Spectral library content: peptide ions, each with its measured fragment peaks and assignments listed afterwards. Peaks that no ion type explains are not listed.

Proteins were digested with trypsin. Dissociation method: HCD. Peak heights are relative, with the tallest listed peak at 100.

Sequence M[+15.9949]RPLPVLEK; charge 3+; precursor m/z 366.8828
86.095/100 [immonium L/I]
514.279/87 [b(4)]
147.113/77 [y(1)]
129.102/75 [y(1)-H2O]
389.239/56 [y(3)]
258.145/48 [y(2)-H2O]
276.155/48 [y(2)]
130.085/43 [y(1)-NH3]
450.284/42 [b(4)-CH4SO]
585.360/41 [y(5)]
486.284/34 [a(4)]
84.080/28 [immonium K-NH3]
293.184/24 [y(5) 2+]
310.209/22 [LPV internal]
304.143/22 [b(2)]
Chance of being right: 0.99